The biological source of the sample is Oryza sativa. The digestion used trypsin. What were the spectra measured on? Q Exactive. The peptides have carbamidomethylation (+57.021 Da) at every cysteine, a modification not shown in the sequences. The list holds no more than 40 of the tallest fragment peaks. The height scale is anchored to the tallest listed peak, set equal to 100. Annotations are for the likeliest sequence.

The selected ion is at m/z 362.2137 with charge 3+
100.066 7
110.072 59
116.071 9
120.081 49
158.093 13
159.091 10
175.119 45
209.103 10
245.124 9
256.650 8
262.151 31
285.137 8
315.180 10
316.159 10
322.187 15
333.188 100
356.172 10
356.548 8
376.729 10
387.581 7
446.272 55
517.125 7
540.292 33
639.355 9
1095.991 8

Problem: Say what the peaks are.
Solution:
110.072 imm. H
120.081 imm. F
158.093 y1-NH3
175.119 y1
209.103 internal-AH
245.124 y2-NH3
262.151 y2
285.137 internal-HF
315.180 y3-H2O
316.159 y3-NH3
322.187 b3
333.188 y3
356.172 internal-AHF
376.729 b7 2+
446.272 y4
540.292 b5
639.355 b6

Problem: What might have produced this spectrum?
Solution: LAHFAVIASR (0.99)

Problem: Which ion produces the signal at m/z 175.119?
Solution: The signal at m/z 175.119 corresponds to y1, namely the last residue (R), charge 1+.

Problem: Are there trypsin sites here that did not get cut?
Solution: No missed sites.

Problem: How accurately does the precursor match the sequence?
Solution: Calculated m/z 362.2136 implies an error of +0.3 ppm.